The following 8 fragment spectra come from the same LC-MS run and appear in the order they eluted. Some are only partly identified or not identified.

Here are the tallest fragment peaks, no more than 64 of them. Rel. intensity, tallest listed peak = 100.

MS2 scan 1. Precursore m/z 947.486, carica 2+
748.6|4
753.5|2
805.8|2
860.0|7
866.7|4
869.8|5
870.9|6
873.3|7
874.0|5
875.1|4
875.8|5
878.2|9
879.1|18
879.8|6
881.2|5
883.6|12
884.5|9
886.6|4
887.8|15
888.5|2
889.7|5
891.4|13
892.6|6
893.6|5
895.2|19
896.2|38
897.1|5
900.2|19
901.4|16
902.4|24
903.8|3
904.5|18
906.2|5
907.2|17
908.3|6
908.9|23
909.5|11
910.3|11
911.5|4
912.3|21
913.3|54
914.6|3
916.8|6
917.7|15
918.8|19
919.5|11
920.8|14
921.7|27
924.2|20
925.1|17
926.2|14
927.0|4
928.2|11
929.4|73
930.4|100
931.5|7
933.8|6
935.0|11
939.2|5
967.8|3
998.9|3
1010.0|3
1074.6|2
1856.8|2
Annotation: no assignments
Putative peptide: no peptide assigned

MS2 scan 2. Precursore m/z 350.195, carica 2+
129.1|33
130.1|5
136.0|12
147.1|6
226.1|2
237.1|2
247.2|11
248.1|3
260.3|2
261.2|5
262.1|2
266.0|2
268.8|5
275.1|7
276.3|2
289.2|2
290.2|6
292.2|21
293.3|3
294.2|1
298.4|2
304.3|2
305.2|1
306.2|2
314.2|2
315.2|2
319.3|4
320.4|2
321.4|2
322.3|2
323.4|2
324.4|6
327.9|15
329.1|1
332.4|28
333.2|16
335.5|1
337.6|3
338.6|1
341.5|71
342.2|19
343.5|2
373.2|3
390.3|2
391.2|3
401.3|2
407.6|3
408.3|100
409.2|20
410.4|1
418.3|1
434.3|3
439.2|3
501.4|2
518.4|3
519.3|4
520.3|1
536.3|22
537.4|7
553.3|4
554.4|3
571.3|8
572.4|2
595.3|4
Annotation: no assignments
Putative peptide: unknown

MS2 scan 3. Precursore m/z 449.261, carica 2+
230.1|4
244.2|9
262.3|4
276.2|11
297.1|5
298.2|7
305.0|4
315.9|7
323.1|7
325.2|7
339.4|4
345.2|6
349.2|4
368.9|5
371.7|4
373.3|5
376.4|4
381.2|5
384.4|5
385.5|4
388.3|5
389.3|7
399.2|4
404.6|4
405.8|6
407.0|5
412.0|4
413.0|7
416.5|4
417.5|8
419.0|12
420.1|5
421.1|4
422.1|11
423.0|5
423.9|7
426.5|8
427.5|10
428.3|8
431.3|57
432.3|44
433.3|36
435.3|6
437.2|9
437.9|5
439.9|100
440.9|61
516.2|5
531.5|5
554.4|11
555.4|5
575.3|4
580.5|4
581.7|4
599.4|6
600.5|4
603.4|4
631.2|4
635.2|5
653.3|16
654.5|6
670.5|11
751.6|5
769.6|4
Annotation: no assignments
Putative peptide: unknown

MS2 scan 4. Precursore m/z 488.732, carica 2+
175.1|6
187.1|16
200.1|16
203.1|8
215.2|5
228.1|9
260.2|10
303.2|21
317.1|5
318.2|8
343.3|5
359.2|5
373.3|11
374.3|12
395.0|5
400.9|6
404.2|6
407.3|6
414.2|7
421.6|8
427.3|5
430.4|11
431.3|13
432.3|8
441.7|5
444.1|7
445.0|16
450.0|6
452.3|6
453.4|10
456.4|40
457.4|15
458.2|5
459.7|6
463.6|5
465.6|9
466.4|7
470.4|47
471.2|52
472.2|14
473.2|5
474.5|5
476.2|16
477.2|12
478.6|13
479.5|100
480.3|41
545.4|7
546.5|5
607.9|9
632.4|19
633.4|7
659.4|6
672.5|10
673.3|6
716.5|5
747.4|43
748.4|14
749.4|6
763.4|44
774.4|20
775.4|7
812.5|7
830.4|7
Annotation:
a2: 175.1
b2: 203.1
y2: 260.2
b3: 318.2
y3: 359.2
b4-H2O: 414.2
y4: 430.4
y8(2+): 431.3
p-H2O(2+): 479.5
y5: 545.4
y6: 659.4
y7: 774.4
y7+i: 775.4
b8-H2O: 812.5
b8: 830.4
Putative peptide: DSDNDAVIK (very high)
Monoisotopic mass: 975.4509 Da; Explained intensity: 25%

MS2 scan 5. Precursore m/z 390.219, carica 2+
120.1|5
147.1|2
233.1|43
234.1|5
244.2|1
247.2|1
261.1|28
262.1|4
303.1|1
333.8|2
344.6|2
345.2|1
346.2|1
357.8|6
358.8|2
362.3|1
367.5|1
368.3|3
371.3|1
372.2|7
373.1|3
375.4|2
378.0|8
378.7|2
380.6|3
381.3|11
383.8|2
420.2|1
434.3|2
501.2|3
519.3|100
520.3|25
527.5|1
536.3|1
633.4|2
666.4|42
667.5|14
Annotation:
imm F: 120.1
y1: 147.1
a2: 233.1
b2: 261.1
y6(2+): 333.8
p-H2O(2+): 381.3
y5-H2O: 501.2
y5: 519.3
y5+i: 520.3
b6: 633.4
y6: 666.4
y6+i: 667.5
Putative peptide: IFESGVK (low)

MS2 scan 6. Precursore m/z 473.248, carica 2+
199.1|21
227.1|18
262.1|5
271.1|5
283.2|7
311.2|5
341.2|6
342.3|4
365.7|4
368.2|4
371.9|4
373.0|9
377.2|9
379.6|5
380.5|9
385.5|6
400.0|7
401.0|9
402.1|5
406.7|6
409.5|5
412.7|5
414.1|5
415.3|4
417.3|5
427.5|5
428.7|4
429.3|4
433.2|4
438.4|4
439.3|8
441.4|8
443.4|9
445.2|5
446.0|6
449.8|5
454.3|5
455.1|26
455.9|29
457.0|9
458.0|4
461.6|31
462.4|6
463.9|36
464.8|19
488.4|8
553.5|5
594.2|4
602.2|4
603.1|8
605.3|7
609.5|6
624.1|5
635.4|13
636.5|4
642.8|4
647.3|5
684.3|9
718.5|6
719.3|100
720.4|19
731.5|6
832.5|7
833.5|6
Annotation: no assignments
Putative peptide: unidentified

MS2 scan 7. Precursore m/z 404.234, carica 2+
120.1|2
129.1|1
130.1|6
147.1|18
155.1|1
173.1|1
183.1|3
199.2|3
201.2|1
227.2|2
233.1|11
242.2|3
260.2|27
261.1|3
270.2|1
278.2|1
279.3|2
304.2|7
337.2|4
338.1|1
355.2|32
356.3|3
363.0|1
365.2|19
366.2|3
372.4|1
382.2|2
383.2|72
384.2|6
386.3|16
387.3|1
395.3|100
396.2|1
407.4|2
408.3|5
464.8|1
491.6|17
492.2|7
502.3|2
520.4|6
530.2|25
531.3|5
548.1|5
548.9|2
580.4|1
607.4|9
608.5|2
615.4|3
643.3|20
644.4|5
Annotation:
imm F: 120.1
y1-NH3: 130.1
y1: 147.1
b2-H2O: 183.1
y2-H2O: 242.2
y2: 260.2
y5(2+): 304.2
b4-H2O: 383.2
b4-H2O+i: 384.2
p-H2O(2+): 395.3
y3: 407.4
y4: 520.4
b5-H2O: 530.2
b5-H2O+i: 531.3
b5: 548.1
y5: 607.4
y5+i: 608.5
b6-H2O: 643.3
b6-H2O+i: 644.4
Putative peptide: EASIFIK (high)
Monoisotopic mass: 806.4538 Da; Explained intensity: 68%

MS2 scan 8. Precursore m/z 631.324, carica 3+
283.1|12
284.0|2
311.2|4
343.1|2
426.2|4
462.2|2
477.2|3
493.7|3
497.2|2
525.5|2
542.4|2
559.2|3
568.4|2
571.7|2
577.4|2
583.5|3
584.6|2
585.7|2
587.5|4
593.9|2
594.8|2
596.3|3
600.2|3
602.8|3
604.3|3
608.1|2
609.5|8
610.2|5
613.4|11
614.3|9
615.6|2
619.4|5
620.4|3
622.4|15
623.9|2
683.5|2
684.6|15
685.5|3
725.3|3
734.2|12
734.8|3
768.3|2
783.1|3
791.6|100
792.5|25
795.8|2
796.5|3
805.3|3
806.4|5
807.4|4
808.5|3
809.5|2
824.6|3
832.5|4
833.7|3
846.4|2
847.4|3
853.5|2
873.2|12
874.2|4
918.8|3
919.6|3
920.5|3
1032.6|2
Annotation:
a2: 283.1
b2: 311.2
b3: 426.2
y5: 568.4
b5-NH3: 622.4
y6: 683.5
y13(2+): 684.6
y14(2+): 734.2
y15(2+): 791.6
y7: 796.5
y16(2+): 873.2
Putative peptide: FYDVNSGSILIDGHNIK (high)
Monoisotopic mass: 1890.9476 Da; Explained intensity: 49%

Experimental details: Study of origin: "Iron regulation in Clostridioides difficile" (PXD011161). Sample source (organism): Clostridioides difficile 050-P50-2011. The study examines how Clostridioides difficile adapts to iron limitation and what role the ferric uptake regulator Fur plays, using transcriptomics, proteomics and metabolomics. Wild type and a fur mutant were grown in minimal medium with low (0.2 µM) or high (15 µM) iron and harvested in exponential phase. Recorded for this sample: material: cells (cytoplasmic proteome); genotype: wild type; treatment: high iron; dose: 15 µM iron; time: exponential growth phase; medium: Clostridium difficile minimal medium (CDMM). Digestion protease: trypsin. Spectra were acquired by CID fragmentation; the instrument was LTQ Orbitrap Elite. Expect fragment mass errors of up to 0.5 m/z.